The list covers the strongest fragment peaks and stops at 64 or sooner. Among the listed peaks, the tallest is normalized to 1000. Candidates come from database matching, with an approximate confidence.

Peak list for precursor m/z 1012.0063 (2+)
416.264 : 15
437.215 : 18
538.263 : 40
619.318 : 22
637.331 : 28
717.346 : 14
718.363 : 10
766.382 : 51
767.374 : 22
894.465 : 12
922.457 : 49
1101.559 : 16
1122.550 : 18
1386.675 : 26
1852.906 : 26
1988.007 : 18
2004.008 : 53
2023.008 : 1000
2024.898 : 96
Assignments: y4 at 416.264, b4 at 437.215, b5 at 538.263, b6-H2O at 619.318, b6 at 637.331, y7 at 717.346, b7 at 766.382, a9 at 894.465, b9 at 922.457, y11 at 1101.559, b11 at 1122.550, y14 at 1386.675, y18 at 1852.906, p at 2023.008
Candidate sequences:
1. LGHETVEGVAEALDADGALR (very likely, 90%)
Formula: C85H139N25O32; Mass error: -1.9 ppm; Bonds covered: 9 of 19; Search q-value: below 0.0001; Observed mass: 2021.998 Da; Order not shown by the fragments: L1-G2, H3-E4, G8-V9, A10-E11, A12-L13, D14-D16, G17-R20

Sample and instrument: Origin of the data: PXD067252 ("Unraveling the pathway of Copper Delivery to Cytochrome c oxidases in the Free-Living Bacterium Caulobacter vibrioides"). Source species: Caulobacter vibrioides NA1000. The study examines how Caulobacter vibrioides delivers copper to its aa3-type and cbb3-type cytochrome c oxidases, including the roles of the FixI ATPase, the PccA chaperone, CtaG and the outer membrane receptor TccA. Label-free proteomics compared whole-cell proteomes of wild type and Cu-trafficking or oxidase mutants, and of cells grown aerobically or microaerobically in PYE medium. Conditions of this sample: strain: NA1000; material: whole cells. Enzyme used for proteolysis: trypsin. Instrument of acquisition: timsTOF Pro.